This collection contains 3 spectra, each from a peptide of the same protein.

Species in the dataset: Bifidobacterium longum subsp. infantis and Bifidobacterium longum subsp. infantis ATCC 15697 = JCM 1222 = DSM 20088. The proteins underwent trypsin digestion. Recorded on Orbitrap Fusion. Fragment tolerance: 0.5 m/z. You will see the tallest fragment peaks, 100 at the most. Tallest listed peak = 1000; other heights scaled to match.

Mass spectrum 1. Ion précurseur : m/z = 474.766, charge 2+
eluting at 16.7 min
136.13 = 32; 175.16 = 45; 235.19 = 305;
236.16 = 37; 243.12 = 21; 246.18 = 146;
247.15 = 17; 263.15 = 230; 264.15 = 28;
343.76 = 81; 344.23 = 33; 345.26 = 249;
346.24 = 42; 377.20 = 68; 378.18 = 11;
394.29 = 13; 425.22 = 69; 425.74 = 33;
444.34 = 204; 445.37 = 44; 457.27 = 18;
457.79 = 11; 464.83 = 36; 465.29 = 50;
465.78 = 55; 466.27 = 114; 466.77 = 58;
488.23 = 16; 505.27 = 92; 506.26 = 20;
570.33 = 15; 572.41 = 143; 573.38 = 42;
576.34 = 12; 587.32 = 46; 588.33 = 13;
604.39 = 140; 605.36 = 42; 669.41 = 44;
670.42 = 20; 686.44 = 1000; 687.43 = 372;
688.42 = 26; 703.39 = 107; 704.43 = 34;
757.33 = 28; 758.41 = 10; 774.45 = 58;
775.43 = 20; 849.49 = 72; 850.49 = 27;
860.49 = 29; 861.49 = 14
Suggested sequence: VYNQVVAR, high
Matched peaks: 175.16: y1 +R, 246.18: y2 +A, 345.26: y3 +V, 444.34: y4 +V, 572.41: y5 +Q, 686.44: y6 +N, 343.76: y6^2, 849.49: y7 +Y, 425.22: y7^2, 263.15: b2 +VY, 377.20: b3 +N, 505.27: b4 +Q, 604.39: b5 +V, 703.39: b6 +V, 774.45: b7 +A, 669.41: y6-NH3, 488.23: b4-NH3, 587.32: b5-NH3, 757.33: b7-NH3, 235.19: a2, 465.78: prec-H2O^2, 136.13: immonium Y, 378.18: b3 13C, 445.37: y4 13C, 506.26: b4 13C, 573.38: y5 13C, 588.33: b5-NH3 13C, 605.36: b5 13C, 670.42: y6-NH3 13C, 687.43: y6 13C, 704.43: b6 13C, 758.41: b7-NH3 13C, 775.43: b7 13C, 850.49: y7 13C

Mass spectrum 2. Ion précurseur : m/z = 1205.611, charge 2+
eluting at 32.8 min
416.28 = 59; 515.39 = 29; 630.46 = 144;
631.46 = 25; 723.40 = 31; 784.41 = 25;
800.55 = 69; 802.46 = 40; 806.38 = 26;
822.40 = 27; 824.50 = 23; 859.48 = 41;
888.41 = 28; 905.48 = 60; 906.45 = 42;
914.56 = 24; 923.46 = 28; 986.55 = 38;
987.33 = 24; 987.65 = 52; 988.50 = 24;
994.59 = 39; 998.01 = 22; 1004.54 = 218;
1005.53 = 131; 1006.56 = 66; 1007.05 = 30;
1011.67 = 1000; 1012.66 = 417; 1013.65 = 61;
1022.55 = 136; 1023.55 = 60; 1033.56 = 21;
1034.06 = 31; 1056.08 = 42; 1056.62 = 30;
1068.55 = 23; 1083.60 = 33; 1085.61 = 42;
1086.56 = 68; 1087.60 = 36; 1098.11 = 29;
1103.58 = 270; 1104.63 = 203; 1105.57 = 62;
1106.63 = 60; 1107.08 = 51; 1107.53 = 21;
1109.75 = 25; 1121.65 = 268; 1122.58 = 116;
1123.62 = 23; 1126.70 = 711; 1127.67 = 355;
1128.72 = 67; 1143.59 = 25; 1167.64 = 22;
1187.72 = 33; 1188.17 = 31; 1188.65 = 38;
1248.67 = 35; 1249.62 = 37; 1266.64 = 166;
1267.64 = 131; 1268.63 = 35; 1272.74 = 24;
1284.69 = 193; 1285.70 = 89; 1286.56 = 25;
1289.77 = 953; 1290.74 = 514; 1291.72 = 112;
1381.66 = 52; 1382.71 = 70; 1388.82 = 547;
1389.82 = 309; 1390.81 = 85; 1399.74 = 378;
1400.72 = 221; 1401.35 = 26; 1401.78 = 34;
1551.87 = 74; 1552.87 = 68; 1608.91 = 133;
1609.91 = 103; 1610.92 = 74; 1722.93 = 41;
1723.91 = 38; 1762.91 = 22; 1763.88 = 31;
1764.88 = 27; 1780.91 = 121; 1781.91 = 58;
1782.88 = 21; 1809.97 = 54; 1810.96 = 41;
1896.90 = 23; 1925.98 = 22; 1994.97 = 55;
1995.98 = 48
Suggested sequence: VVTVSDSNGYVYDPNGIDVAVVK, high
Matched peaks: 416.28: y4, 515.39: y5 +V, 630.46: y6 +D, 800.55: y8 +GI, 914.56: y9 +N, 1011.67: y10 +P, 1126.70: y11 +D, 1289.77: y12 +Y, 1388.82: y13 +V, 1551.87: y14 +Y, 1608.91: y15 +G, 1722.93: y16 +N, 1809.97: y17 +S, 1056.08: y20^2 +VSD, 802.46: b8, 859.48: b9 +G, 1022.55: b10 +Y, 1121.65: b11 +V, 1284.69: b12 +Y, 1399.74: b13 +D, 1780.91: b17, 1109.75: y11-NH3, 1272.74: y12-NH3, 784.41: b8-H2O, 1004.54: b10-H2O, 1103.58: b11-H2O, 1266.64: b12-H2O, 1381.66: b13-H2O, 1382.71: b13-NH3, 1762.91: b17-H2O, 1763.88: b17-NH3, 631.46: y6 13C, 1012.66: y10 13C, 1023.55: b10 13C, 1122.58: b11 13C, 1127.67: y11 13C, 1285.70: b12 13C, 1290.74: y12 13C, 1389.82: y13 13C, 1400.72: b13 13C, 1552.87: y14 13C, 1609.91: y15 13C, 1723.91: y16 13C, 1764.88: b17-NH3 13C, 1781.91: b17 13C, 1810.96: y17 13C

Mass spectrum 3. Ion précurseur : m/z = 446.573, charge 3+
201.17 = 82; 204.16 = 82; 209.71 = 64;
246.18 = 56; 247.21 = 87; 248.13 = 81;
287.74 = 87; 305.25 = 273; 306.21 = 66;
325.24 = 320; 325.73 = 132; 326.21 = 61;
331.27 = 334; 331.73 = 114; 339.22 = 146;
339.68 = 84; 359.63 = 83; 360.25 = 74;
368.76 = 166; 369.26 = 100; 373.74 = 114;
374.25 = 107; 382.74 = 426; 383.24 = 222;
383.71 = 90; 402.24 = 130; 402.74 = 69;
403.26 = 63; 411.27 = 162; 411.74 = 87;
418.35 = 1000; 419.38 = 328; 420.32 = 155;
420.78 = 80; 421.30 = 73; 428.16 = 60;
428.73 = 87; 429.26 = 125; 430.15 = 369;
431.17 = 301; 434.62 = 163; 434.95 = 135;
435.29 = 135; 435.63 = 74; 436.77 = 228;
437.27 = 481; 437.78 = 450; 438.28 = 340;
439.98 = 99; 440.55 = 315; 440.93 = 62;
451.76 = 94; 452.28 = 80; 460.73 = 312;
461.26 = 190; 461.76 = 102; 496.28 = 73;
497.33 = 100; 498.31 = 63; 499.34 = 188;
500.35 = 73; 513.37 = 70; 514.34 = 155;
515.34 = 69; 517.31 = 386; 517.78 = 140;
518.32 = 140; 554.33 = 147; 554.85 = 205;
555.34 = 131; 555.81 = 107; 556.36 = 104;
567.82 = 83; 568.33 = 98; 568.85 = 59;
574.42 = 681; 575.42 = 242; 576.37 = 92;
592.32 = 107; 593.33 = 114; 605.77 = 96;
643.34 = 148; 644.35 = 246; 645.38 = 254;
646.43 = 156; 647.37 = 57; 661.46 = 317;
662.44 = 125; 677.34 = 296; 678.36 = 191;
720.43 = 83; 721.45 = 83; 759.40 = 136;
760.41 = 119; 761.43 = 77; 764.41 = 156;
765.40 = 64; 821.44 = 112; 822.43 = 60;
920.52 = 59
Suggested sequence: IRDEYSGVLTGK, high
Matched peaks: 204.16: y2 +GK, 305.25: y3 +T, 418.35: y4 +L, 209.71: y4^2, 574.42: y6 +GV, 287.74: y6^2, 661.46: y7 +S, 331.27: y7^2, 514.34: b4, 677.34: b5 +Y, 339.22: b5^2, 764.41: b6 +S, 382.74: b6^2, 821.44: b7 +G, 411.27: b7^2, 920.52: b8 +V, 460.73: b8^2, 567.82: b10^2 +LT, 499.34: y5-H2O, 496.28: b4-H2O, 497.33: b4-NH3, 517.31: y5 or b9^2, 440.55: prec-H2O^3, 419.38: y4 13C, 515.34: b4 13C, 575.42: y6 13C, 662.44: y7 13C, 765.40: b6 13C, 822.43: b7 13C

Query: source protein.
Glutamate dehydrogenase (Blon_0011, B7GSG9, Bifidobacterium longum).

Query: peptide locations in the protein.
VYNQVVAR (10-17), IRDEYSGVLTGK (186-197), VVTVSDSNGYVYDPNGIDVAVVK (259-281).

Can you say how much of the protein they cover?
covered=43; length=448 residues; coverage=10%